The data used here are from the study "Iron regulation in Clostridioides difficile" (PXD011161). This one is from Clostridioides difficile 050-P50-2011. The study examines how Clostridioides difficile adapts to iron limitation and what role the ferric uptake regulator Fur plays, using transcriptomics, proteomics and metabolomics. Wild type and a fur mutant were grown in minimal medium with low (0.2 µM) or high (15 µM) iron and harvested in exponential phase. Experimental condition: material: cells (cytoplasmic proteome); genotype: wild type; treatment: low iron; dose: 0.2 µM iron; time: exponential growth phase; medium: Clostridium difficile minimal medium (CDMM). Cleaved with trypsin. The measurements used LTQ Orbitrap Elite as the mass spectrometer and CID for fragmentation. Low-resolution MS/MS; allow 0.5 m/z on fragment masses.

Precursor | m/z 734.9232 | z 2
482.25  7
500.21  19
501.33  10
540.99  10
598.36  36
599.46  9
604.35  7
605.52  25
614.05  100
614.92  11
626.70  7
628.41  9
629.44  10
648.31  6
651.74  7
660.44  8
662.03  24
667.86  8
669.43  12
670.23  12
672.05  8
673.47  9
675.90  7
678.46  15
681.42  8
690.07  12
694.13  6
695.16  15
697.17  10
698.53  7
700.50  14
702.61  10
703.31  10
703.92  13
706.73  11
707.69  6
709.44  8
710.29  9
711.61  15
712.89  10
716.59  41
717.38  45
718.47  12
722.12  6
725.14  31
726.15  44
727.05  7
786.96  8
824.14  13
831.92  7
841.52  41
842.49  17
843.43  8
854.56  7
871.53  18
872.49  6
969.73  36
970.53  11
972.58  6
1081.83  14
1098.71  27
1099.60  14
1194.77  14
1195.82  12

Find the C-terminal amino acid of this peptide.
Lysine [K].

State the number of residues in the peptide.
Peptide length = 13 residues.

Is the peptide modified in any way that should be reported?
Modifications to report: none.

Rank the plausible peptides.
* IEKEKNEPIIGAK - confident

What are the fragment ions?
{"482.25": "b4-18", "500.21": "b4", "598.36": "y6", "599.46": "y6 iso1", "614.05": "y11^2", "628.41": "b5", "678.46": "y12^2", "726.15": "precursor-18^2", "841.52": "y8", "842.49": "y8 iso1", "854.56": "b7-17", "871.53": "b7", "872.49": "b7 iso1", "969.73": "y9", "970.53": "y9 iso1", "1098.71": "y10", "1099.60": "y10 iso1", "1194.77": "b10", "1195.82": "b10 iso1"}